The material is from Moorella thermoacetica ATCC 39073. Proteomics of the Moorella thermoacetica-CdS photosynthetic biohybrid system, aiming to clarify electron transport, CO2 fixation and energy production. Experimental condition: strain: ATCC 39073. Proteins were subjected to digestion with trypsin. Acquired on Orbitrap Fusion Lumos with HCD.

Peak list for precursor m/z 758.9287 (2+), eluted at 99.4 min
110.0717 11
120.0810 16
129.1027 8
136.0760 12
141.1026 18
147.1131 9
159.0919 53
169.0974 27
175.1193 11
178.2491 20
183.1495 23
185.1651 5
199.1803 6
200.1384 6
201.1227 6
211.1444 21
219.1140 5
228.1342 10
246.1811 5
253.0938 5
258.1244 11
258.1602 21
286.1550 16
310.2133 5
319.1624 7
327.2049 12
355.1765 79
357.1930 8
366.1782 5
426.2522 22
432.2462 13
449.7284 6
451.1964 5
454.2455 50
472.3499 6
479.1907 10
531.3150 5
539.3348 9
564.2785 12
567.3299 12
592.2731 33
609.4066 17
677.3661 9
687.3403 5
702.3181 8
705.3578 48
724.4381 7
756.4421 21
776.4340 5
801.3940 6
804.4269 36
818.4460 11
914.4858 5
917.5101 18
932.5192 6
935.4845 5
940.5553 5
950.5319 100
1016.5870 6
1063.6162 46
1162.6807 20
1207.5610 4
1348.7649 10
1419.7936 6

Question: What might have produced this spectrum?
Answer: PAWVLPEDHLLVK
Reliability: confident

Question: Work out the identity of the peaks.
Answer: 147.11 y1, 246.18 y2, 472.35 y4, 609.41 y5, 724.44 y6, 950.53 y8, 1063.62 y9, 1162.68 y10, 1348.76 y11, 1419.79 y12, 169.10 b2, 355.18 b3, 454.25 b4, 567.33 b5, 129.10 y1-H2O, 932.52 y8-H2O, 141.10 a2, 426.25 a4, 539.33 a5, 183.15 internal LP-CO, 211.14 internal LP, 253.09 internal DH, 258.12 internal AW, 258.16 internal WV-CO, 286.16 internal WV, 310.21 internal VLP, 357.19 internal AWV, 366.18 internal DHL, 479.19 internal PEDH, 592.27 internal PEDHL, 705.36 internal PEDHLL, 110.07 Imm-H, 159.09 Imm-W

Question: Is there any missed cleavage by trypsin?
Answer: None.

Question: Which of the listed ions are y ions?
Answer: y1, y2, y4, y5, y6, y8, y9, y10, y11 and y12.